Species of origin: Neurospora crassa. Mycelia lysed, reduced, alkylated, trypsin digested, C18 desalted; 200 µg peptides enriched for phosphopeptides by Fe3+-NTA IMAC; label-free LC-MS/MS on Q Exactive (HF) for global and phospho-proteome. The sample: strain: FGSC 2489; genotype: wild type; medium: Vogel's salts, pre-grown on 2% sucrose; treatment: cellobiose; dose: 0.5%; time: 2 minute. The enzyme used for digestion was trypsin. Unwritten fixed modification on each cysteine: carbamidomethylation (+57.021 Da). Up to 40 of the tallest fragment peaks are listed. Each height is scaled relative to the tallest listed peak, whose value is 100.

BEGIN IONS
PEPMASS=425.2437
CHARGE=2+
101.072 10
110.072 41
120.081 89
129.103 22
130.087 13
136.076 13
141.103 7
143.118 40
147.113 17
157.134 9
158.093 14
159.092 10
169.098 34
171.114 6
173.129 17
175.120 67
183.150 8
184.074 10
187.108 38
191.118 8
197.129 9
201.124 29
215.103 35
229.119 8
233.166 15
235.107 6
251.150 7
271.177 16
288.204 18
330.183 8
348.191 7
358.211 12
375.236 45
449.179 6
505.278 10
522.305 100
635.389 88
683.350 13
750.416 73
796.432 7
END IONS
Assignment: VDIFSIR
Certainty: 0.95
Other candidates: none close
Theoretical neutral mass: 848.4756 Da
Cleavages seen: 6 of 6
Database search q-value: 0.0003
Neutral mass: 848.473 Da
Residues whose order the peaks leave open: none
What each peak is: 120.081: imm F; 158.093: y1-NH3; 173.129: internal SI-CO; 175.120: y1; 187.108: a2; 201.124: internal SI; 215.103: b2; 229.119: internal DI; 235.107: internal FS; 271.177: y2-NH3; 288.204: y2; 330.183: internal IFS-H2O; 348.191: internal IFS; 358.211: y3-NH3; 375.236: y3; 505.278: y4-NH3; 522.305: y4; 635.389: y5; 750.416: y6